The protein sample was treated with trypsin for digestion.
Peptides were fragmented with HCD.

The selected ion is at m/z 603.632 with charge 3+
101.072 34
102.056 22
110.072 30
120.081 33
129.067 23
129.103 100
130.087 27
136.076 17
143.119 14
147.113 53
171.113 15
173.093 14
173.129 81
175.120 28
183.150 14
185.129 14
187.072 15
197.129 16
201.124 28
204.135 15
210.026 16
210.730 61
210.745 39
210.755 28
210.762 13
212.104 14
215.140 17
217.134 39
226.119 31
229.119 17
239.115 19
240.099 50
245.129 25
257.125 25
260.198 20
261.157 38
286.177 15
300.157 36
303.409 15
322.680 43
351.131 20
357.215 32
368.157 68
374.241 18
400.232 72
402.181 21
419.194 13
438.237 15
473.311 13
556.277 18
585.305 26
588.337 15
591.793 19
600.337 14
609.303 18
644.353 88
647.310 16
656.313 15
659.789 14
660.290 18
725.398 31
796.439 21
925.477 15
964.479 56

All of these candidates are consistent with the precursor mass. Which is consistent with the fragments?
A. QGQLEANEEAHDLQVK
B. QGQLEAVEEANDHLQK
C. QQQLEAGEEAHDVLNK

It is C, QQQLEAGEEAHDVLNK. Matches among the b and y ions: 4 for A, 3 for B and 12 for C.

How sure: 99%
Labelled peaks:
101.072  a1
102.056  imm(E)
110.072  imm(H)
129.103  y1-18
130.087  y1-17
147.113  y1
239.115  b2-18
240.099  b2-17
257.125  b2
261.157  y2
357.215  y3-17
368.157  b3-17
374.241  y3
473.311  y4
556.277  y10^2+
588.337  y5
591.793  y11^2+
609.303  b5-18
647.310  y12-18^2+
656.313  y12^2+
659.789  b12-18^2+
660.290  b12-18^2+ iso1
725.398  y6
796.439  y7
925.477  y8